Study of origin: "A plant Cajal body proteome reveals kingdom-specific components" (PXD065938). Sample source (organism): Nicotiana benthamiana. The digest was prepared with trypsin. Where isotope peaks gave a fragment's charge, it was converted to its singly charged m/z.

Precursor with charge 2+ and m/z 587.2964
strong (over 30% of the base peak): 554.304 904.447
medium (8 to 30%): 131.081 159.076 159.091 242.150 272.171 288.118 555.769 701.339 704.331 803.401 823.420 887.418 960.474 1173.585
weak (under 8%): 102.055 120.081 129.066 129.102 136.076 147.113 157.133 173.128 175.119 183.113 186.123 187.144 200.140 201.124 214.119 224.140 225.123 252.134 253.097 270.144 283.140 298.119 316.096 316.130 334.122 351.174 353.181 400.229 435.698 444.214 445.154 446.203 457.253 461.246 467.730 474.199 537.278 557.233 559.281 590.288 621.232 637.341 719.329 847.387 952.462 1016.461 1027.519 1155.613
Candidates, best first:
#1 [Acetyl]-NITVNEAQSR	likely, 80%
#2 other	unlikely, 20%
Peak labels:
| m/z | ion |
|---|---|
| 904.447 | y8 |
| 242.150 | a2 |
| 704.331 | y6 |
| 887.418 | y8-NH3 |
| 803.401 | y7 |
| 1173.585 | p |
| 175.119 | y1 |
| 102.055 | immonium E |
| 270.144 | b2 |
| 252.134 | b2-H2O |
| 353.181 | b3-H2O |
| 461.246 | y4 |
| 590.288 | y5 |
| 129.066 | a1 |